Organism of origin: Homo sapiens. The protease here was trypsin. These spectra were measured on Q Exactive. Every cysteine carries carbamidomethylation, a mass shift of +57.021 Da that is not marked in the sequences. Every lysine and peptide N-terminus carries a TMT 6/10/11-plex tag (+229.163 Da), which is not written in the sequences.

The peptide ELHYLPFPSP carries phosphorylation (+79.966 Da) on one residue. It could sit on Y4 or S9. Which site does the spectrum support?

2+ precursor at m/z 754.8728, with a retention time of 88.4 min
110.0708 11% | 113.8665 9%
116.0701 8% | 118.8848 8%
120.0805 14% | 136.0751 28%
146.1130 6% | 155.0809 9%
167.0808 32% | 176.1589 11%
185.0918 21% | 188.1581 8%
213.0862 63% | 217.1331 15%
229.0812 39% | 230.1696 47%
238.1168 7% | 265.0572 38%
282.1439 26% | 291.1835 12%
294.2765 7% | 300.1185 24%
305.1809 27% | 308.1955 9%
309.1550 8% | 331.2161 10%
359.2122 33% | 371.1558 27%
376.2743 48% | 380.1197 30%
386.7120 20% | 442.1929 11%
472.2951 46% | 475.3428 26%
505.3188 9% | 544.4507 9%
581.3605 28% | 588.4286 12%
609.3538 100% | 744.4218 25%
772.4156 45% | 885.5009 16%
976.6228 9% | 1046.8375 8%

The modified residue is S9: ELHYLPFPS(+79.97)P. Fits S9, not Y4: y3 at 380.1197, b4 at 772.4156 and b5 at 885.5009.

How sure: 0.99
Identified fragments: y1 116.0701; y3 380.1197; b1 359.2122; b2 472.2951; b3 609.3538; b4 772.4156; b5 885.5009; y2-H3PO4 185.0918; y2-H2O 265.0572; y3-H3PO4 282.1439; a1 331.2161; a3 581.3605; a4 744.4218; Imm-H 110.0708; Imm-F 120.0805; Imm-Y 136.0751; tag ion 230.1696